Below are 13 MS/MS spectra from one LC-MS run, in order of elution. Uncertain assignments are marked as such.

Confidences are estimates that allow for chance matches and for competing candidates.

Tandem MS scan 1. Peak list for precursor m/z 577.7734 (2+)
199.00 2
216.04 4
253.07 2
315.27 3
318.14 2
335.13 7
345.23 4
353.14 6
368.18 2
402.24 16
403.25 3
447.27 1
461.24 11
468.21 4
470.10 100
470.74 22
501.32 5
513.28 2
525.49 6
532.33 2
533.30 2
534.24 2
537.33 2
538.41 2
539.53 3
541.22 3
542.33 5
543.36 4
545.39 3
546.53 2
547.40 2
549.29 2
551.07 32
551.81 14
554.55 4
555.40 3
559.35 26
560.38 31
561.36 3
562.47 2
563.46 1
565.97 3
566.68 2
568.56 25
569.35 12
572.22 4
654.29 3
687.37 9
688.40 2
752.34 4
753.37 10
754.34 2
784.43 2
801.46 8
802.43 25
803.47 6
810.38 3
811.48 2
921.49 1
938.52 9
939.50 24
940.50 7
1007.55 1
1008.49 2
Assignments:
y3 +PTK	345.23
y4 +G	402.24
y5 +V	501.32
y7 +DA	687.37
y8 +N(deam)	802.43
y9 +H	939.50
y9++	470.10
b2 +SQ	216.04
b3 +H	353.14
b4 +N(deam)	468.21
b6 +DA	654.29
b7 +V	753.37
b8 +G	810.38
b10 +PT	1008.49
y9-H2O++	461.24
b3-H2O	335.13
p-H2O++	568.56
y4 M+1	403.25
y7 M+1	688.40
b7 M+1	754.34
y8 M+1	803.47
b8 M+1	811.48
y9 M+1	940.50
Peptide call: SQHN(deam)DAVGPTK
Estimated probability: 99%
Not ruled out: none in contention
Mods: deamidation on N4 | Elemental formula: C47H75N15O19 | Precursor mass error: -3.6 ppm | Cleavages seen: 7 of 10 | Order not fixed by the main ion series: S1-Q2, D5-A6, P9-T10

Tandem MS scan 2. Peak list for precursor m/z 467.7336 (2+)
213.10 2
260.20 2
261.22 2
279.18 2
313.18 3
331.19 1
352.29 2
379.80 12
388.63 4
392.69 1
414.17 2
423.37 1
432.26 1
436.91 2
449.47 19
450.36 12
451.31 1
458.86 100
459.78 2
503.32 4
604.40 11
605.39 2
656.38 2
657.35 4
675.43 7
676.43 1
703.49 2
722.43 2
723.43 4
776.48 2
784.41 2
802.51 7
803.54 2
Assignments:
y4	503.32
y5 +T	604.40
y7 +TA	776.48
b3 +TGT	260.20
b5 +AT	432.26
b7++ +N(deam)R	352.29
b8 +V	802.51
y6-H2O	657.35
y7-H2O++	379.80
b4-H2O	313.18
p-H2O++	458.86
y5 M+1	605.39
b8 M+1	803.54
Peptide call: TGTATN(deam)RVN
Estimated probability: 90%
Not ruled out: TGTATNRVN(deam) (5%)
Mods: deamidation on N6 | Elemental formula: C36H63N13O16 | Precursor mass error: +1.1 ppm | Cleavages seen: 6 of 8 | Order not fixed by the main ion series: T1-G2, N6-R7

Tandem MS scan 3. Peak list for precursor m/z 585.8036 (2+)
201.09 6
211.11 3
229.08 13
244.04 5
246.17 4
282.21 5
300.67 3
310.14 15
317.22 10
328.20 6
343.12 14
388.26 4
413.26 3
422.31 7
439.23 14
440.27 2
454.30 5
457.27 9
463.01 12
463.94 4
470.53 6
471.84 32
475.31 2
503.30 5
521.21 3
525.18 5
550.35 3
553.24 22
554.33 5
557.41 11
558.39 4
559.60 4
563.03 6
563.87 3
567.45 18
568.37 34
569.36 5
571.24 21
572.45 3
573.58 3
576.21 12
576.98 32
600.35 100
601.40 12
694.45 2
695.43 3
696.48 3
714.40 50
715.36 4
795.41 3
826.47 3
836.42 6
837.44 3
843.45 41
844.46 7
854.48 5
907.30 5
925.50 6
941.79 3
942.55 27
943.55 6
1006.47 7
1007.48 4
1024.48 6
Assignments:
y2 +VK	246.17
y3 +A	317.22
y4 +A	388.26
y5 +N(deam)	503.30
y6 +P	600.35
y6++	300.67
y7 +N	714.40
y8 +E	843.45
y8++	422.31
y9 +V	942.55
y9++	471.84
b2 +EV	229.08
b3 +V	328.20
b4 +E	457.27
b5 +N	571.24
b8 +PN(deam)A	854.48
b10 +AV	1024.48
y9-H2O++	463.01
b2-H2O	211.11
b3-H2O	310.14
b4-H2O	439.23
b5-H2O	553.24
b8-H2O	836.42
b10-H2O	1006.47
a2	201.09
p-H2O++	576.98
y6 M+1	601.40
y7 M+1	715.36
y8 M+1	844.46
y9 M+1	943.55
Peptide call: EVVENPN(deam)AAVK
Estimated probability: 98%
Not ruled out: none in contention
Mods: deamidation on N7 | Elemental formula: C50H83N13O19 | Precursor mass error: -0.1 ppm | Cleavages seen: 9 of 10 | Order not fixed by the main ion series: E1-V2

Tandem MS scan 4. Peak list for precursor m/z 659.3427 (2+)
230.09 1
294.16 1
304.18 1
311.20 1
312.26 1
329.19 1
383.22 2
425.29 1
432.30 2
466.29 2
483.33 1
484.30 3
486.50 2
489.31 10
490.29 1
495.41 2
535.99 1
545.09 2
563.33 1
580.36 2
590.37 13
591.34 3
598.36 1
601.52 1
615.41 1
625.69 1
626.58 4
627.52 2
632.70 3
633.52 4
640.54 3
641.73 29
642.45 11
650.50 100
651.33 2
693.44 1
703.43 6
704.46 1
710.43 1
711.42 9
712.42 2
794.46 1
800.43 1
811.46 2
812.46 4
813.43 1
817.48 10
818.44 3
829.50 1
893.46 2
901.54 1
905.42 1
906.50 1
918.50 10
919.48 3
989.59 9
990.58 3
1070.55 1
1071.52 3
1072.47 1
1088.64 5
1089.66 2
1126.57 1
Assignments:
y4	489.31
y5 +T	590.37
y6 +L	703.43
y7 +N	817.48
y8 +T	918.50
y9 +A	989.59
y10 +V	1088.64
y10++	545.09
y10-NH3	1071.52
b4-NH3	383.22
b5-NH3	484.30
b7-NH3	711.42
b8-NH3	812.46
p-H2O++	650.50
y4 M+1	490.29
y5 M+1	591.34
y6 M+1	704.46
b7-NH3 M+1	712.42
b8-NH3 M+1	813.43
y7 M+1	818.44
y8 M+1	919.48
y9 M+1	990.58
y10-NH3 M+1	1072.47
y10 M+1	1089.66
Peptide call: QTVATNLTGQER
Estimated probability: 99%
Not ruled out: none in contention
Mods: none | Elemental formula: C53H92N18O21 | Precursor mass error: +1.8 ppm | Cleavages seen: 7 of 11 | Order not fixed by the main ion series: Q1-T2, G9-R12

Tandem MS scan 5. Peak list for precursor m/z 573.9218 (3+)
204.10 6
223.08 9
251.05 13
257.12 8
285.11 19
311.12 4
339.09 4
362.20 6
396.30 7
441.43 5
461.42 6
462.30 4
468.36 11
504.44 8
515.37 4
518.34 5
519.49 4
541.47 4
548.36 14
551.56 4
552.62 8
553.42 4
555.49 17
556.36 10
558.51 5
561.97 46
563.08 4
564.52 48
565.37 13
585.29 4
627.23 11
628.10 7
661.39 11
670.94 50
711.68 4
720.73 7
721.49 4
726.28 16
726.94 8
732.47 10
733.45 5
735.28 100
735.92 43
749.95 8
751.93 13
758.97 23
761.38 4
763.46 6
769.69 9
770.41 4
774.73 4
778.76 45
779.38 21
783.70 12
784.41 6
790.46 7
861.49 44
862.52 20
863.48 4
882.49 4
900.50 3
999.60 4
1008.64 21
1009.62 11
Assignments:
y2 +GK	204.10
y9++	504.44
y10++ +N(deam)	561.97
y11++ +M	627.23
y12++ +S	670.94
y13++ +E	735.28
y14++ +S	778.76
b2 +YS	251.05
b7	784.41
b13++	758.97
b3-H2O	362.20
a2	223.08
Peptide call: YSESMN(deam)ANFIDKDGK
Estimated probability: 55%
Not ruled out: YSESMNAN(deam)FIDKDGK (25%)

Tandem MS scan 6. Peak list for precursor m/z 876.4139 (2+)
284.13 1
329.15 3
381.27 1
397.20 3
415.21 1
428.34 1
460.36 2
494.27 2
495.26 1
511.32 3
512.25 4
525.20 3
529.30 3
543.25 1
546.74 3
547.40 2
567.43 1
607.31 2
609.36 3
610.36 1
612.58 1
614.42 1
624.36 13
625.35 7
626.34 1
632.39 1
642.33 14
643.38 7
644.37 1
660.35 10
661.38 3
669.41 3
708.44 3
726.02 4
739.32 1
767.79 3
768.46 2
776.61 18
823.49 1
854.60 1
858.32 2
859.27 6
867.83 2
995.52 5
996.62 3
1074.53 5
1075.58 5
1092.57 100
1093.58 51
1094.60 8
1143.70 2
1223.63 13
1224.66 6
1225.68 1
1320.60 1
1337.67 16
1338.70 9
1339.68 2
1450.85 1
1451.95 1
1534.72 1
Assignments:
y3 +YAK	381.27
y5 +NN	609.36
y6 +V	708.44
y7 +D	823.49
y9 +N(deam)G	995.52
y10 +P	1092.57
y10++	546.74
y11 +M	1223.63
y12 +N	1337.67
y12++	669.41
y13++ +I	726.02
y14++ +T	776.61
b5	529.30
b6 +M	660.35
y10-H2O	1074.53
y10-NH3	1075.58
b4-H2O	397.20
b5-H2O	511.32
b5-NH3	512.25
b6-H2O	642.33
y5 M+1	610.36
b6 M+1	661.38
y9 M+1	996.62
y10 M+1	1093.58
y11 M+1	1224.66
y12 M+1	1338.70
Peptide call: TVTINMPN(deam)GDVNNYAK
Estimated probability: 95%
Not ruled out: none in contention
Mods: deamidation on N8 | Elemental formula: C74H118N20O27S | Precursor mass error: -3.6 ppm | Cleavages seen: 10 of 15 | Order not fixed by the main ion series: T1-V2, N8-G9, Y14-K16

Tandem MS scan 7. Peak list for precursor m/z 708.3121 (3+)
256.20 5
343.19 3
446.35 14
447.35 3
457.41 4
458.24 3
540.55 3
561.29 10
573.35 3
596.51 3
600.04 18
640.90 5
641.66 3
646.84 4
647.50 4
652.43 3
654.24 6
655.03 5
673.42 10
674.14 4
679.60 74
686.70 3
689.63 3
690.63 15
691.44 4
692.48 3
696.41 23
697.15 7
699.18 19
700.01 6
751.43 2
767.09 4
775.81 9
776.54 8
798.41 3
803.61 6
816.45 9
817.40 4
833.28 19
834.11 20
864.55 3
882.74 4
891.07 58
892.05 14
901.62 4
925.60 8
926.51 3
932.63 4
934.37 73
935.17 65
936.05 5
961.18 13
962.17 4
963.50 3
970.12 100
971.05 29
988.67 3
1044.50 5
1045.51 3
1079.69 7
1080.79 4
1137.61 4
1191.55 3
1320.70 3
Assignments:
y4	446.35
y5 +N(deam)	561.29
y6 +E	690.63
y7 +L	803.61
y8 +E	932.63
y9 +F	1079.69
y9++	540.55
y13++	775.81
y14++ +D	833.28
y15++ +D	891.07
y16++ +S	934.37
y17++ +A	970.12
y18+++ +P	679.60
b3 +SPA	256.20
b4 +S	343.19
b6 +DD	573.35
b8 +EN	816.45
b9++ +P	457.41
b10 +M	1044.50
b11 +F	1191.55
b11++	596.51
b12 +E	1320.70
y6-NH3	673.42
y17-H2O++	961.18
b8-H2O	798.41
y4 M+1	447.35
y6 M+1	691.44
b8 M+1	817.40
b10 M+1	1045.51
y9 M+1	1080.79
Peptide call: SPASDDENPMFELEN(deam)GNKK
Estimated probability: 75%
Not ruled out: SPASDDENPMFELENGN(deam)KK (20%)

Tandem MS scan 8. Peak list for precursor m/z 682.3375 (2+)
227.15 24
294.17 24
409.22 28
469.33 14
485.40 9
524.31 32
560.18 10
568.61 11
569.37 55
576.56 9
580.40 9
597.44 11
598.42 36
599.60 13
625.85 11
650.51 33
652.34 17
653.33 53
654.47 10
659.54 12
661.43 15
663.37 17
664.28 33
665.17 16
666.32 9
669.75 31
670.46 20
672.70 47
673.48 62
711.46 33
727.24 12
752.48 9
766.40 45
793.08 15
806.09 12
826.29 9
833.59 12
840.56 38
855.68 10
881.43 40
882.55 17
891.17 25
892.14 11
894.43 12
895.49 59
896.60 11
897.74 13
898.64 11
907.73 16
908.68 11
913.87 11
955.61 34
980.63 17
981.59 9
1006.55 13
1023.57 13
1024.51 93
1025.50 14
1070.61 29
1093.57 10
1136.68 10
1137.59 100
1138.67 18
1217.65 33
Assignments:
y2 +M(ox)K	294.17
y3 +N(deam)	409.22
y4 +D	524.31
y5 +E	653.33
y6 +L	766.40
y7 +E	895.49
y8 +E	1024.51
y9 +I	1137.59
y9++	569.37
y10++ +L	625.85
b2 +LL	227.15
b4 +IE	469.33
b5 +E	598.42
b6 +L	711.46
b7 +E	840.56
b8 +D	955.61
b9 +N(deam)	1070.61
b10 +M(ox)	1217.65
b5-H2O	580.40
p-H2O++	673.48
b5 M+1	599.60
y5 M+1	654.47
y7 M+1	896.60
y8 M+1	1025.50
y9 M+1	1138.67
Peptide call: LLIEELEDN(deam)M(ox)K
Estimated probability: 99%
Not ruled out: none in contention
Mods: deamidation on N9 and oxidation on M10 | Elemental formula: C58H98N12O23S | Precursor mass error: +1.2 ppm | Cleavages seen: 10 of 10 | Order not fixed by the main ion series: none

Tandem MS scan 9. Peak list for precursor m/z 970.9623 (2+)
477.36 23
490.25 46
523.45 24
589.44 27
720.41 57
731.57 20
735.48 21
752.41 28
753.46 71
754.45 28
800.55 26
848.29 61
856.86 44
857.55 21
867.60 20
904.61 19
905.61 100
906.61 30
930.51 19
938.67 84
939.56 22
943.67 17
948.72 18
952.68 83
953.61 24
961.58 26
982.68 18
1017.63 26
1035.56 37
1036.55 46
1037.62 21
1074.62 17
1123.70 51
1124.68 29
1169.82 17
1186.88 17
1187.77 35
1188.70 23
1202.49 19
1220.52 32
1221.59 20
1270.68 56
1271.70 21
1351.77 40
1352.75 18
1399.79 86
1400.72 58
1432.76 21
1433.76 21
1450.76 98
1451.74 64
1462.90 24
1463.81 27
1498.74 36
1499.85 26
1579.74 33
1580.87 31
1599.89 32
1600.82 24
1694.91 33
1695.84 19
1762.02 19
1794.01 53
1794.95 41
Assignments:
y4	490.25
y5 +V	589.44
y6 +M	720.41
y7 +Q	848.29
y8 +G	905.61
y9 +M	1036.55
y10 +S	1123.70
y11 +M(ox)	1270.68
y12 +E	1399.79
y13 +V	1498.74
y14 +T	1599.89
y15++ +L	856.86
b8	904.61
b9 +M	1035.56
b11 +GQ	1220.52
b12 +M	1351.77
b13 +V	1450.76
b14 +E	1579.74
b15 +D	1694.91
b16 +V	1794.01
b5-H2O	523.45
b9-H2O	1017.63
b10-H2O	1074.62
b11-H2O	1202.49
b13-H2O	1432.76
b7-NH3 or y14++	800.55
p-H2O++	961.58
y8 M+1	906.61
y9 M+1	1037.62
y10 M+1	1124.68
b11 M+1	1221.59
y11 M+1	1271.70
b12 M+1	1352.75
y12 M+1	1400.72
b13 M+1	1451.74
y13 M+1	1499.85
b14 M+1	1580.87
y14 M+1	1600.82
b15 M+1	1695.84
b16 M+1	1794.95
Peptide call: NILTVEM(ox)SMGQMVEDVK at M+1
Estimated probability: 99%
Not ruled out: none in contention
Mods: oxidation on M7 | Elemental formula: C80H138N20O29S3 | Cleavages seen: 15 of 16 | Order not fixed by the main ion series: N1-I2

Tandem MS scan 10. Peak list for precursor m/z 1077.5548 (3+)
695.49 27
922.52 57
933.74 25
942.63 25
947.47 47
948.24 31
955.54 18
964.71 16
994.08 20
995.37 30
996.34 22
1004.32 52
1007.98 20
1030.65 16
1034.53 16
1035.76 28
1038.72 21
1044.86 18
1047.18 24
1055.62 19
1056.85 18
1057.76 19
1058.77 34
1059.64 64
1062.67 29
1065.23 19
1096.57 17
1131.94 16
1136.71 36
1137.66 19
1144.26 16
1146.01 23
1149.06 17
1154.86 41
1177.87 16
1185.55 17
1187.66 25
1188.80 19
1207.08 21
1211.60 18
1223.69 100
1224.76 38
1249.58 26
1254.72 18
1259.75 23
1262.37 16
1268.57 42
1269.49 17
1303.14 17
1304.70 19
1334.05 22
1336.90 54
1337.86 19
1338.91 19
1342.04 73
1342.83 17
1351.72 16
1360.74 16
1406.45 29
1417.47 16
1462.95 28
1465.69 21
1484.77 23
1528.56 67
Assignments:
y5	695.49
y7 +NL	922.52
y8 +L	1035.76
y9 +T	1136.71
y10 +S	1223.69
y11 +I	1336.90
y16++	964.71
b13	1465.69
b17++	947.47
b18++ +I	1004.32
b21++ +STL	1154.86
b22++ +N	1211.60
b23++ +L	1268.57
b24++ +F	1342.04
b25++ +E	1406.45
b26++ +L	1462.95
b27++ +M	1528.56
b19-H2O++	1038.72
y9 M+1	1137.66
y10 M+1	1224.76
y11 M+1	1337.86
Peptide call: AVGESVEKPIEYYSNNLISTLNLFELMR at M+1
Estimated probability: 90%
Not ruled out: none in contention
Mods: none | Elemental formula: C145H229N35O46S | Cleavages seen: 13 of 27 | Order not fixed by the main ion series: A1-Y12, S14-L17

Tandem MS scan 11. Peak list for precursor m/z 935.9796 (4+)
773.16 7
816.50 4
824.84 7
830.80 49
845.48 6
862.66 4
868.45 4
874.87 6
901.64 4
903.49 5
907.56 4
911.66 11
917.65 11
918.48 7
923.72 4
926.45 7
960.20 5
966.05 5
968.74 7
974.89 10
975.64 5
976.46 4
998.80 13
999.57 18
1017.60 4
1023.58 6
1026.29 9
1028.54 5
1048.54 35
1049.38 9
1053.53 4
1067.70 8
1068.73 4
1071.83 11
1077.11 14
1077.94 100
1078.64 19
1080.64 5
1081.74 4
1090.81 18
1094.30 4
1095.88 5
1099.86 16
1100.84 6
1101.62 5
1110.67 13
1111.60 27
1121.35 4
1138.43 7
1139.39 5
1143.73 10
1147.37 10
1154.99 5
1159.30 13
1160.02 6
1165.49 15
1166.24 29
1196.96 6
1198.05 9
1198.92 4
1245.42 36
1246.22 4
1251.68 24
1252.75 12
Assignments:
y16++	911.66
y18++ +DN	1026.29
y19++ +E	1090.81
y20++ +I	1147.37
y22++ +PV	1245.42
y22+++	830.80
b10	1251.68
b28+++	1099.86
b17-H2O++	999.57
b10 M+1	1252.75
Peptide call: FMEIVNKFEIPVIEDNPYGDLRFEGETLPSLK at M+1
Estimated probability: 95%
Not ruled out: none in contention
Mods: none | Elemental formula: C172H263N39O52S | Cleavages seen: 6 of 31 | Order not fixed by the main ion series: F1-I10, P11-V12, D15-N16, P17-L28, P29-K32

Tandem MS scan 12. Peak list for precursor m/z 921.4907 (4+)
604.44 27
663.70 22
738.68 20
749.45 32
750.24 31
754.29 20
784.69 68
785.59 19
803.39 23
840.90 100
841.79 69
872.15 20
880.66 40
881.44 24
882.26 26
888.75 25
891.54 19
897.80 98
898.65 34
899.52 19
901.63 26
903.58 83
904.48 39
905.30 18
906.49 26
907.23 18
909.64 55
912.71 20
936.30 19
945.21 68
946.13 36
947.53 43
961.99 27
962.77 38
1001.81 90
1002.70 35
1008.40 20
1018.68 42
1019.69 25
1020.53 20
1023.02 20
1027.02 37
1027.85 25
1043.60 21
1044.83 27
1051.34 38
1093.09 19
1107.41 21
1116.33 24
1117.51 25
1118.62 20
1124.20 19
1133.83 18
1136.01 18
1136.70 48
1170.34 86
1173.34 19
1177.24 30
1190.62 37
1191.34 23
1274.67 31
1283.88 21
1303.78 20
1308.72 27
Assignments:
y5	604.44
y8 +DDL	947.53
y9 +A	1018.68
y10 +V	1117.51
y12 +SV	1303.78
y16++	880.66
y17++ +E	945.21
y18++ +L	1001.81
b15++	784.69
b16++ +I	840.90
b17++ +L	897.80
b21++	1133.83
b22++ +I	1190.62
b17-H2O++	888.75
b18++ or y26-H2O+++	961.99
y10 M+1	1118.62
Peptide call: VLLTGILADSKDILDILEDNNISVVADDLAQETR at M+1
Estimated probability: 55%
Not ruled out: VLLTGILADSKDILDILEDN(deam)NISVVADDLAQETR (20%); VLLTGILADSKDILDILEDNN(deam)ISVVADDLAQETR (15%)

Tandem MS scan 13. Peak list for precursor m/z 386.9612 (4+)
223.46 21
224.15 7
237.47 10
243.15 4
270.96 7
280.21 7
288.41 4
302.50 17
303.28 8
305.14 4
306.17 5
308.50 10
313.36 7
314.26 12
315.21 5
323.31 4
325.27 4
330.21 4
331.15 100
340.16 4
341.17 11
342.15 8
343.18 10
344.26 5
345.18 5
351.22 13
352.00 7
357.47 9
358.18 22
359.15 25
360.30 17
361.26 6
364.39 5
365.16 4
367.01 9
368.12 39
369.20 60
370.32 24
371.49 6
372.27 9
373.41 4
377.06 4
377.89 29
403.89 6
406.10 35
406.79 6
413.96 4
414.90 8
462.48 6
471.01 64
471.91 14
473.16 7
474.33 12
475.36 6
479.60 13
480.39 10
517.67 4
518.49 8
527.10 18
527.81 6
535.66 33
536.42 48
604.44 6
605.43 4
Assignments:
y3 +GLR	345.18
y4 +E	474.33
b3 +DIN	343.18
b10++	535.66
Peptide call: DINAGMNILKEGLR at M+1
Estimated probability: 95%
Not ruled out: none in contention
Mods: none | Elemental formula: C65H114N20O21S | Cleavages seen: 3 of 13 | Order not fixed by the main ion series: D1-N3, A4-K10, G12-R14

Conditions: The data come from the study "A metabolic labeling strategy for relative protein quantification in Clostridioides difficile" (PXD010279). The material is from Clostridioides difficile 630. Enzyme used for proteolysis: trypsin. Fragmentation: CID; instrument: LTQ Orbitrap Velos. Fragment masses are of low resolution, good to about 0.5 m/z.